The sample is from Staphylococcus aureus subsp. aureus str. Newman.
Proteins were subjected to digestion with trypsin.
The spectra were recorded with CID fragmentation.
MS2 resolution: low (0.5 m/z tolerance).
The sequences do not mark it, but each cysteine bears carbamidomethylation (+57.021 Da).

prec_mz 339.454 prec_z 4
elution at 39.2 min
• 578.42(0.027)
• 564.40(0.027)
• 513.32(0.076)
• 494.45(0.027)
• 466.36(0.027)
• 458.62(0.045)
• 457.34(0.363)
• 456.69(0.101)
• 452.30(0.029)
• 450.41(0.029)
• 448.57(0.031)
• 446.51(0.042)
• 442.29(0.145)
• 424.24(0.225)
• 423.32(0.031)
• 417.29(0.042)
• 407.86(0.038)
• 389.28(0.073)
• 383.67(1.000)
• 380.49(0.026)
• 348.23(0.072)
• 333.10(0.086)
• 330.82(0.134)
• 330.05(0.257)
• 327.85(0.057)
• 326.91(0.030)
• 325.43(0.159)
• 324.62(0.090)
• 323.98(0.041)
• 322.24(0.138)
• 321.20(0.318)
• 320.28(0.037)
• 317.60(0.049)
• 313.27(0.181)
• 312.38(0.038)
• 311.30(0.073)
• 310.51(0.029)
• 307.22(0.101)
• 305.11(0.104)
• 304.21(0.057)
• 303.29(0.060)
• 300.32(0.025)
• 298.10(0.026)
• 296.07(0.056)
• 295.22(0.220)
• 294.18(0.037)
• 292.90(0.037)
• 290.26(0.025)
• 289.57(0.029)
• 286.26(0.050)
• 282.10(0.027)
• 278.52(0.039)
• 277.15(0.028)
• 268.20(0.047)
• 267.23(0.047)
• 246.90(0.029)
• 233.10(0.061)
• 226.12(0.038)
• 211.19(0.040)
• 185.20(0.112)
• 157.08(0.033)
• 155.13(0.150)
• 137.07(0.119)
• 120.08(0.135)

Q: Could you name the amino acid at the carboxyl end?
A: Arginine (R).

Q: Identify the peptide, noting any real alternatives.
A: GK[+8.0142]VPR[+10.0083]PIFEQR[+10.0083]
Assignment confidence: 98%

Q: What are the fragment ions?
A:
120.08 imm(F)
185.20 y1
295.22 y2-H2O or y4^2+
313.27 y2
383.67 b7^2+
424.24 y3-H2O
442.29 y3
457.34 b8^2+

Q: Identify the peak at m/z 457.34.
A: Peak at m/z 457.34, assigned b8^2+: the first 8 residues (GKVPRPIF), charge 2+.

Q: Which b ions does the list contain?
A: b7 and b8.

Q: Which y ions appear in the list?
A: y1, y2 and y3.